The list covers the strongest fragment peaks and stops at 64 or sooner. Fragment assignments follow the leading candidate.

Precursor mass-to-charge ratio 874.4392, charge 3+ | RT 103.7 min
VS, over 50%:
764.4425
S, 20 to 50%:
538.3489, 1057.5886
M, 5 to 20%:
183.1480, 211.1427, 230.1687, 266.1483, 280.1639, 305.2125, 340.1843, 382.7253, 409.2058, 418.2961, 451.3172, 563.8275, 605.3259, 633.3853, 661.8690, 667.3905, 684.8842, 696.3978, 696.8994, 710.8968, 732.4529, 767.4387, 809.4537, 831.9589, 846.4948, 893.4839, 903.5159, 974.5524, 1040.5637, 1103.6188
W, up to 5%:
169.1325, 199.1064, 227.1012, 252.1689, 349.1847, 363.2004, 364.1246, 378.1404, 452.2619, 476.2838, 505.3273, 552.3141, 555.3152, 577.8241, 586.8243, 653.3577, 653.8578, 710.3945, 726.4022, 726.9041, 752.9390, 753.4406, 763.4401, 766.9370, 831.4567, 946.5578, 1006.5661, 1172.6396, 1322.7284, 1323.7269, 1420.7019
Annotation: internal PI-28 at 183.1480, internal EP-28 at 199.1064, internal PI at 211.1427, internal EP at 227.1012, tag ion at 305.2125, internal PIE at 340.1843, internal PVS(ph) at 364.1246, internal T(ph)PV at 378.1404, y4^2 at 382.7253, b1 at 418.2961, y1 at 451.3172, b2 at 505.3273, y2 at 538.3489, y7^2 at 552.3141, y8-98^2 at 586.8243, b3 at 633.3853, y3 at 667.3905, y10-98^2 at 684.8842, b4 at 732.4529, y4 at 764.4425, b5 at 846.4948, y5 at 893.4839, b6 at 903.5159, a7 at 946.5578, b7 at 974.5524, y6 at 1006.5661, b8-98 at 1057.5886, y7 at 1103.6188, y8-98 at 1172.6396, b11-98 at 1420.7019
Shortlist:
1) (tmtpro)-LSQVNGAT(ph)PVS(ph)PIEPESK(tmtpro), 99%
Mods: a TMTpro tag on the N-terminus, phosphorylation on T8, phosphorylation on S11 and a TMTpro tag on K18; Elemental formula: C96[13C]14H185N23[15N]4O41P2; Theoretical neutral mass: 2620.3048 Da; Error: -3.4 ppm; Matched intensity: 69%; Backbone bonds with an ion: 14 of 17

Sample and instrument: TMT-labelled peptides enriched for phosphopeptides (pS/pT/pY), fractionated, analysed by LC-MS with a 180 min gradient. Sample details: fraction: 5. The peptides result from digestion with trypsin. For these spectra the fragmentation method was HCD.